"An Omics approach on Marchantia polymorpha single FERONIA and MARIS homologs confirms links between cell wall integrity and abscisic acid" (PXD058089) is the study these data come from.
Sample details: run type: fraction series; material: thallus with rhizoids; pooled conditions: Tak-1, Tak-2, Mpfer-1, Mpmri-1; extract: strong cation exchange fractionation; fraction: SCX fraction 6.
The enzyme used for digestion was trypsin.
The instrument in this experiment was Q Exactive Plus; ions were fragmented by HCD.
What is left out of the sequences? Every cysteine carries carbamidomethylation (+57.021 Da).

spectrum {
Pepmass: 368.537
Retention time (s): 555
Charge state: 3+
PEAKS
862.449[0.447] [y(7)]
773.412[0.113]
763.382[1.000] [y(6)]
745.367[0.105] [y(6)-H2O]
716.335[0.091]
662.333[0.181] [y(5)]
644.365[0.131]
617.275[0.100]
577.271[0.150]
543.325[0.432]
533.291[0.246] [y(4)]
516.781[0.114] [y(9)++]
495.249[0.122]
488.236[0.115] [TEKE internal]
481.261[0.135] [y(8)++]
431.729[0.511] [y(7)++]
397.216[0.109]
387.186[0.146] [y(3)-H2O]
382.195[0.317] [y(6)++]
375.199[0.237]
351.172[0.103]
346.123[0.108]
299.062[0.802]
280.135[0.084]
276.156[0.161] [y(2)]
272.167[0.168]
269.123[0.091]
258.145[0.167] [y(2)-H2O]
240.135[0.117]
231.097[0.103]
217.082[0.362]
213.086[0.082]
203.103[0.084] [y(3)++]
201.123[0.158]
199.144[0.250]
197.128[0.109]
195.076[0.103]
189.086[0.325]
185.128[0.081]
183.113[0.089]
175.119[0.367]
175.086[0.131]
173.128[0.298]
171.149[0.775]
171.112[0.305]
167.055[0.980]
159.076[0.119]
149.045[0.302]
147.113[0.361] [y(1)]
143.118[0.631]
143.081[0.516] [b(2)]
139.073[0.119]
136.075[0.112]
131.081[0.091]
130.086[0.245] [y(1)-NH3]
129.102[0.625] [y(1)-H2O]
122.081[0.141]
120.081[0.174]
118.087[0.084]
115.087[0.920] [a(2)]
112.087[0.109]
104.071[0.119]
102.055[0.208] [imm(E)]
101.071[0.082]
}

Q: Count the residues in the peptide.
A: A total of 10 residues.

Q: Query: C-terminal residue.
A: It is lysine (K).

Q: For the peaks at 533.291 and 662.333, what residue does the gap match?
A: The residue matching the gap of 129.042 is glutamate (E), residue mass 129.043.

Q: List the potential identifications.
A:
1. AAVVTEKEEK 0.99

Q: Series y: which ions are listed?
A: y1, y2, y3, y4, y5, y6, y7, y8 and y9.